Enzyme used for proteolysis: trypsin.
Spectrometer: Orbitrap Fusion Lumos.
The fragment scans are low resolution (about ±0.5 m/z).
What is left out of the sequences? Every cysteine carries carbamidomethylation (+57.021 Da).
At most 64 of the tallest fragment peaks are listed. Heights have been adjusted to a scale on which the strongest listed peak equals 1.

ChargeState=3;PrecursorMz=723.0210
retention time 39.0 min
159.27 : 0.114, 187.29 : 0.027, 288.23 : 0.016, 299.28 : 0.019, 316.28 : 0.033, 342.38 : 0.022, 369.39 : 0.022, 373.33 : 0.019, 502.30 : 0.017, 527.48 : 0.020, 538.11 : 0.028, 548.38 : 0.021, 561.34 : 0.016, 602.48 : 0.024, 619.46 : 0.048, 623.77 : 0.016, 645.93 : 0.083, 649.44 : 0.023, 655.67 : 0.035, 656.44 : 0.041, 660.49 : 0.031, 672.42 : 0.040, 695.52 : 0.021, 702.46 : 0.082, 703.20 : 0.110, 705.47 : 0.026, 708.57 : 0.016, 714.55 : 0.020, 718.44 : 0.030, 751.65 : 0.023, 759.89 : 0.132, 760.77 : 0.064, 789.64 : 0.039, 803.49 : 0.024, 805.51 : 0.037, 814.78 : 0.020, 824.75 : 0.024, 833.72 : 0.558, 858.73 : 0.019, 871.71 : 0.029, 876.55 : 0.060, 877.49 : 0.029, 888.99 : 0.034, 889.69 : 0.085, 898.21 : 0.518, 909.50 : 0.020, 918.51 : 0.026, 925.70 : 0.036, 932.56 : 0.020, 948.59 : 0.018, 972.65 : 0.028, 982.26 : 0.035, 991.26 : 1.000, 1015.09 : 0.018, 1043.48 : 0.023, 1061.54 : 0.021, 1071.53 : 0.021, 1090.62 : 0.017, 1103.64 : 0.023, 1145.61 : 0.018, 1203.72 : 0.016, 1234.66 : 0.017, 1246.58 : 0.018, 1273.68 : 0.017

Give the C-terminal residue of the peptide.
Arginine, written R.

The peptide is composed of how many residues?
The peptide is 18 residues long.

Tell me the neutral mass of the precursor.
Take the m/z, subtract 1.00728, multiply what remains by 3, and you get 2166.041 Da.

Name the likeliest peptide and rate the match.
SVWEFDLSEREAVALMER 0.99

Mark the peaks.
y16++ (991.26), y14++ (833.72), y15++ (898.21), y13++ (759.89), immonium W (159.27), y11++ (645.93), y12++ (702.46), y5 (619.46), y7 (789.64), y6 (718.44), y9++ (538.11), b2 (187.29), y8 (918.51), b5 (649.44), y4 (548.38), y10 (1203.72)

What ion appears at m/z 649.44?
What appears at m/z 649.44 is b5, namely the first 5 residues (SVWEF), charge 1+.

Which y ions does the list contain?
y4, y5, y6, y7, y8, y9, y10, y11, y12, y13, y14, y15 and y16.